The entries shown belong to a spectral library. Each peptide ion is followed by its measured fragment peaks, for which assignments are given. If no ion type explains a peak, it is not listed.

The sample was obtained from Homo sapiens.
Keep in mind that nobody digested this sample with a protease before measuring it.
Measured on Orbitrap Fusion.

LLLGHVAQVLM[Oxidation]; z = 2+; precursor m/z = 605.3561
(1209.702, 1.000) = p
(931.573, 0.365) = b9
(1044.657, 0.353) = b10
(166.053, 0.226) = y1
(832.504, 0.196) = b8
(279.138, 0.135) = y2
(633.409, 0.071) = b6
(86.095, 0.066) = immonium L/I
(704.446, 0.058) = b7
(199.181, 0.056) = a2
(983.535, 0.052) = y9
(227.176, 0.051) = b2
(534.341, 0.049) = b5
(506.346, 0.038) = a5
(308.173, 0.028) = LGH internal
(215.139, 0.028) = y2-CH4SO
(378.206, 0.025) = y3
(903.580, 0.022) = a9
(110.071, 0.018) = immonium H
(294.156, 0.015) = GHV internal
(914.546, 0.014) = b9-NH3
(407.241, 0.014) = LGHV internal
(804.509, 0.014) = a8
(416.756, 0.013) = b8^2
(195.088, 0.013) = GH internal
(421.257, 0.012) = LLGH internal
(506.265, 0.012) = y4
Conf.: 0.99

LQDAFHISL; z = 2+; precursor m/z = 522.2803
(1043.554, 1.000) = p
(86.096, 0.321) = immonium L/I
(802.410, 0.236) = y7
(110.071, 0.136) = immonium H
(471.199, 0.089) = DAFH internal
(242.150, 0.087) = b2
(912.456, 0.065) = b8
(930.468, 0.055) = y8
(913.448, 0.053) = y8-NH3
(712.342, 0.040) = b6
(219.134, 0.037) = y2
(120.081, 0.035) = immonium F
(225.124, 0.034) = b2-NH3
(825.429, 0.031) = b7
(469.277, 0.030) = y4
(285.135, 0.029) = FH internal
(223.156, 0.025) = HI-CO internal
(132.102, 0.025) = y1
(356.174, 0.023) = AFH internal
(695.316, 0.023) = b6-NH3
(251.150, 0.023) = HI internal
(687.383, 0.019) = y6
(616.348, 0.015) = y5
(398.219, 0.014) = FHI internal
(84.044, 0.010) = immonium Q-NH3
Conf.: 0.99

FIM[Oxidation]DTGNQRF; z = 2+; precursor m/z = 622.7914
(1244.574, 1.000) = p
(984.419, 0.177) = y8
(837.385, 0.110) = y7
(920.422, 0.097) = y8-CH4SO
(722.357, 0.093) = y6
(233.165, 0.077) = a2
(120.081, 0.068) = immonium F
(1079.496, 0.028) = b9
(86.095, 0.027) = immonium L/I
(261.160, 0.021) = b2
(1097.505, 0.016) = y9
(408.196, 0.015) = b3
(614.280, 0.011) = p-NH3^2
Conf.: 0.99

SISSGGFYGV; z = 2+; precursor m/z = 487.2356
(173.129, 1.000) = a2
(175.108, 0.788) = y2
(136.076, 0.765) = immonium Y
(118.086, 0.498) = y1
(856.384, 0.452) = b9
(773.347, 0.424) = y8
(201.124, 0.346) = b2
(120.081, 0.337) = immonium F
(799.362, 0.330) = b8
(781.352, 0.281) = b8-H2O
(338.172, 0.280) = y3
(86.096, 0.267) = immonium L/I
(618.290, 0.228) = b7-H2O
(838.373, 0.217) = b9-H2O
(636.300, 0.184) = b7
(471.221, 0.135) = b6-H2O
(221.092, 0.120) = YG internal
(755.337, 0.100) = y8-H2O
(289.115, 0.078) = SSGG internal
(686.313, 0.077) = y7
(771.367, 0.076) = a8
(157.097, 0.071) = y2-H2O
(288.156, 0.067) = b3
(608.305, 0.063) = a7
(357.177, 0.059) = b4-H2O
(202.083, 0.046) = SGG internal
(349.151, 0.045) = SGGF internal
(485.241, 0.042) = y4
(270.145, 0.035) = b3-H2O
(262.119, 0.035) = GGF internal
(489.232, 0.032) = b6
Conf.: 0.99

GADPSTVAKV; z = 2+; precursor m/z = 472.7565
(701.419, 1.000) = y7
(816.447, 0.606) = y8
(944.505, 0.597) = p
(129.065, 0.253) = b2
(101.071, 0.234) = a2
(244.093, 0.168) = b3
(604.367, 0.112) = y6
(246.181, 0.101) = y2
(84.080, 0.095) = immonium K-NH3
(268.130, 0.076) = PST-H2O internal
(185.092, 0.070) = PS internal
(317.218, 0.068) = y3
(699.326, 0.063) = b8
(200.139, 0.061) = AK internal
(286.140, 0.048) = PST internal
(118.086, 0.039) = y1
(517.335, 0.035) = y5
(584.344, 0.035) = PSTVAK internal
(827.418, 0.034) = b9
(463.751, 0.034) = p-H2O^2
(187.071, 0.028) = AD internal
(416.287, 0.026) = y4
(88.039, 0.023) = immonium D
(341.146, 0.022) = b4
Conf.: 0.99

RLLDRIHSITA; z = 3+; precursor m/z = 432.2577
(1294.760, 1.000) = p
(1104.665, 0.357) = b9
(1205.712, 0.294) = b10
(1076.669, 0.272) = a9
(991.580, 0.234) = b8
(1187.704, 0.140) = b10-H2O
(904.548, 0.132) = b7
(973.570, 0.124) = b8-H2O
(963.584, 0.094) = a8
(191.103, 0.081) = y2
(654.399, 0.070) = b5
(498.304, 0.058) = b4
(110.071, 0.053) = immonium H
(876.552, 0.046) = a7
(750.462, 0.026) = b6-NH3
(637.379, 0.026) = b5-NH3
(1086.650, 0.024) = b9-H2O
(1177.719, 0.015) = a10
(444.265, 0.013) = b7-NH3^2
(626.410, 0.013) = a5
(173.092, 0.012) = y2-H2O
Conf.: 0.99